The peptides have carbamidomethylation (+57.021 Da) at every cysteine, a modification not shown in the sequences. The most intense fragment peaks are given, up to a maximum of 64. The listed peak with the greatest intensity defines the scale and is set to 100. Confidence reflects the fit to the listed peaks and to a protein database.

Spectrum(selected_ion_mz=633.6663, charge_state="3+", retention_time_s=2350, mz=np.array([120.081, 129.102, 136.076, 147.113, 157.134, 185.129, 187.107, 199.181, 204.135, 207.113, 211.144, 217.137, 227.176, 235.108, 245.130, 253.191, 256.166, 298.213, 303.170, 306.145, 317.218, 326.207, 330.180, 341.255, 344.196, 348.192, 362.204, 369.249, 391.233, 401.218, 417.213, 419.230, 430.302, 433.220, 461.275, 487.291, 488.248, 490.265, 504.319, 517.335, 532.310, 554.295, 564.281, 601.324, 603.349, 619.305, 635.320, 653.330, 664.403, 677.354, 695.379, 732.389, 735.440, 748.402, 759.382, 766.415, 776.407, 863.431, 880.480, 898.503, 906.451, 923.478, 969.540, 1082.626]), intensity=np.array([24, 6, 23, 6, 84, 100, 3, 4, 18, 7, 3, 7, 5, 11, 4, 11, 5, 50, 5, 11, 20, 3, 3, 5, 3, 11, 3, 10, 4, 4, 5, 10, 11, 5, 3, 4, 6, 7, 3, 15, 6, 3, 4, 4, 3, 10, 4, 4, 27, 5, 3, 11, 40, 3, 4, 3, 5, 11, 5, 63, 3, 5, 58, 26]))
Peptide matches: {"(carb)-FNKPFVFLMIEQNTK": "40%", "anything else": "60%"}
Neutral mass: 1897.977 Da
Fragment assignments:
120.081: Imm-F
129.102: y1-H2O
147.113: y1
344.196: y3-H2O
362.204: y3
433.220: b3
490.265: y4
619.305: y5
732.389: y6
759.382: b6-NH3
776.407: b6
863.431: y7
906.451: b7-NH3
923.478: b7

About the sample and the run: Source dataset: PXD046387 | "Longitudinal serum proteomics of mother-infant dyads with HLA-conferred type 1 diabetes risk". This one is from Homo sapiens. Serum diluted in 8 M urea, reduced (DTT), alkylated (IAA), trypsin digested, SepPak desalted; 500 ng on EASY-nLC 1200 with 40 cm C18 column, Q Exactive HF, data-dependent top-15 HCD. Experimental condition: material: serum; clinical group: HLA-conferred type 1 diabetes risk; time: time of delivery. Peptides were generated by digestion with trypsin. Which instrument and fragmentation? Q Exactive HF and HCD.